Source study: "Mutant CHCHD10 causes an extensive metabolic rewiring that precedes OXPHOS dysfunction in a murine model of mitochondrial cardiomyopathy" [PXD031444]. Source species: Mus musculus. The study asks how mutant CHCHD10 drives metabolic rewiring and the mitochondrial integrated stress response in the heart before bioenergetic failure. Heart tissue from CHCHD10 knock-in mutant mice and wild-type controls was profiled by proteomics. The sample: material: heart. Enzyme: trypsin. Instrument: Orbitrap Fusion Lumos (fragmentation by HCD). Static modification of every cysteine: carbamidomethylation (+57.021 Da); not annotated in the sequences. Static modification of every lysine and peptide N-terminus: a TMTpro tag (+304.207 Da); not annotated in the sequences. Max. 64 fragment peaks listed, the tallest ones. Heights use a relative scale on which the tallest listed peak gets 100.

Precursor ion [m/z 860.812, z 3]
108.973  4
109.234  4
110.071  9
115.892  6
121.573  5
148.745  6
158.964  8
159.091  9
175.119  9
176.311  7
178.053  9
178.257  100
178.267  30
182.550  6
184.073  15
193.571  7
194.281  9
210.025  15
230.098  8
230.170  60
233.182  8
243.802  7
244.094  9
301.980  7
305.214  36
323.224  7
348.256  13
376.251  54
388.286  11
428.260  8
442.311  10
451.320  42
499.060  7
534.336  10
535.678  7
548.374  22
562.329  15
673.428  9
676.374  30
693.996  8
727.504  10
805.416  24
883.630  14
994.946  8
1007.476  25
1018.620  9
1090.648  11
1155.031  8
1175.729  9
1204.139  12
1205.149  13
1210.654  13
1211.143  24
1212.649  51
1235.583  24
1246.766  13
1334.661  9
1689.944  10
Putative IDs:
- AWNESDLDVAYEKK 99%
PTMs: only the fixed ones; Explained intensity: 36%; Backbone bonds with an ion: 10 of 13; Protein's organism: Mus musculus; Order not shown by the fragments: S5-D6, L7-D8, Y11-E12
Fragment matches:
* 159.091 = immonium W
* 305.214 = intact tag
* 348.256 = a_1
* 376.251 = b_1
* 442.311 = y_2^2+
* 451.320 = y_1
* 534.336 = a_2
* 562.329 = b_2
* 676.374 = b_3
* 805.416 = b_4
* 883.630 = y_2
* 1007.476 = b_6
* 1175.729 = y_4
* 1235.583 = b_8
* 1246.766 = y_5
* 1334.661 = b_9